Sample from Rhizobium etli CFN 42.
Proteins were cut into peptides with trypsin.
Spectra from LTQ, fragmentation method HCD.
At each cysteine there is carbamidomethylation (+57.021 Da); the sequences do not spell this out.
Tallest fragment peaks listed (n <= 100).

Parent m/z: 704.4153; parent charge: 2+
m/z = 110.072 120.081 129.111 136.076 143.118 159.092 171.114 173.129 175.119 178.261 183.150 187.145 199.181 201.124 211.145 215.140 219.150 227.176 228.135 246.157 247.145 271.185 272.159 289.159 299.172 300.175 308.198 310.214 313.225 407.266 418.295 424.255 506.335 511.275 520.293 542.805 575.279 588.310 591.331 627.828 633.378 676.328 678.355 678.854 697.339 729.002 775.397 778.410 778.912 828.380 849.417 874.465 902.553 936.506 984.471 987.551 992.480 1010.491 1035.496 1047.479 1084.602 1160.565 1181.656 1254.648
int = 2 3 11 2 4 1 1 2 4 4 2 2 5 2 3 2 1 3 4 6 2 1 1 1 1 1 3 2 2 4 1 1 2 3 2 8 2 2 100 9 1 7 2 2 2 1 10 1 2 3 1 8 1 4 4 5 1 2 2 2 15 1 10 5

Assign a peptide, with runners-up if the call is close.
LLPPLVVTAEEAR (confidence 0.99)

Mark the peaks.
173.129: internal-VT-28
175.119: y1
183.150: internal-LP-28
199.181: a2
201.124: internal-VT
211.145: internal-LP
227.176: b2
246.157: y2
272.159: internal-VTA
308.198: internal-LPP
310.214: internal-PLV
407.266: internal-PPLV
506.335: internal-PPLVV
542.805: y10^2
575.279: y5
591.331: y11^2
676.328: y6
775.397: y7
874.465: y8
987.551: y9
1084.602: y10
1181.656: y11